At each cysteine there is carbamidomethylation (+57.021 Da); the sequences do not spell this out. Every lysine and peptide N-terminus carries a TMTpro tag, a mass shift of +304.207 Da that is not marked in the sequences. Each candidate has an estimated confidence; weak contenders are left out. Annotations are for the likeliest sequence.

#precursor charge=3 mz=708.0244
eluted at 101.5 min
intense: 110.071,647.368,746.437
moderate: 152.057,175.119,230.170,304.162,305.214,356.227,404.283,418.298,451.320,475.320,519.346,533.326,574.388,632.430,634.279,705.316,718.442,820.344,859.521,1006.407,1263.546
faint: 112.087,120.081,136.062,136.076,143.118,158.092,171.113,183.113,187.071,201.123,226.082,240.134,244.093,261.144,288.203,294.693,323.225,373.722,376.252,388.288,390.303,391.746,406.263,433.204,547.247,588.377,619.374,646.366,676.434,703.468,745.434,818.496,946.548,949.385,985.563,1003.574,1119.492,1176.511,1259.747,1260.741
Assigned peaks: 112.087 [imm R-NH3], 143.118 [GL-CO internal], 158.092 [y1-NH3], 171.113 [GL internal], 175.119 [y1], 183.113 [LS-H2O internal], 187.071 [GE internal], 201.123 [LS internal], 226.082 [EN-H2O internal], 244.093 [EN internal], 304.162 [y2], 305.214 [intact tag], 404.283 [b1], 433.204 [y3], 533.326 [b2], 547.247 [y4], 619.374 [a3], 634.279 [y5], 647.368 [b3], 705.316 [y6], 718.442 [a4], 746.437 [b4], 820.344 [y7], 859.521 [b5], 946.548 [b6], 949.385 [y8], 985.563 [b7-H2O], 1003.574 [b7], 1006.407 [y9], 1119.492 [y10], 1176.511 [y11], 1263.546 [y12]
Leading candidate: VENVLSGLGEDASNEER (0.99)
PTMs: only the fixed ones; Monoisotopic mass: 2121.0510 Da; Precursor mass error: +0.2 ppm; Backbone bonds with an ion: 16 of 16; Source protein: Protein Shroom3 (SHROOM3, Q8TF72); Location: 1858-1874; Species: Homo sapiens; Precursor neutral mass: 2121.051 Da; Residues the ladder does not order: none

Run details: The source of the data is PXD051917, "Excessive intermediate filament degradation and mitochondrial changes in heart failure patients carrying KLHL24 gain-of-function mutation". The specimen is from Homo sapiens. The peptides come from proteins digested with trypsin. Fragmentation was carried out by HCD, with Orbitrap Exploris 480 as the instrument.